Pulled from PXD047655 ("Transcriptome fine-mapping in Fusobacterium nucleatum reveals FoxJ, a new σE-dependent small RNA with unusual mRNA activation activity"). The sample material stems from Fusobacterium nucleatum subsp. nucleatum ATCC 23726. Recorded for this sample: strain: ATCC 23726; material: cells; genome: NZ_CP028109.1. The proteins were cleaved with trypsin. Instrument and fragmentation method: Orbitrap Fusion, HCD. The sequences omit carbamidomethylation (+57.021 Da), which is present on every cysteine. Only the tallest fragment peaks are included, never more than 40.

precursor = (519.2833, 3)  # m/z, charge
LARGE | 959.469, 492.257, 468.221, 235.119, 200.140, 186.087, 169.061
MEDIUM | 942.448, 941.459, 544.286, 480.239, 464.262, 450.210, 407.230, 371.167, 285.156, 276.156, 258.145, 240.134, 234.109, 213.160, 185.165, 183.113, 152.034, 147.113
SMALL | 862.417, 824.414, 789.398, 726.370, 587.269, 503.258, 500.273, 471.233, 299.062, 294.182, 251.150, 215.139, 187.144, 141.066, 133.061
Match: GQVLAKPGSIHPHTN [confident]
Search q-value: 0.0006
Protein: Elongation factor Tu (tuf, Q8R603)
Peptide ends: one end was not made by the enzyme
Labelled peaks:
ion	m/z
y1	133.061
b2-NH3	169.061
int. VL-CO	185.165
b2	186.087
int. AK	200.140
int. VL	213.160
y2	234.109
int. HP	235.119
int. GSI-H2O	240.134
int. IH	251.150
int. GSI	258.145
b3	285.156
y3	371.167
y4-H2O	450.210
y4	468.221
y9-H2O++	471.233
y9++	480.239
int. PGSIH	492.257
y14+++	500.273
y10++	544.286
y5-H2O	587.269
y8	862.417
y9-H2O	941.459
y9-NH3	942.448
y9	959.469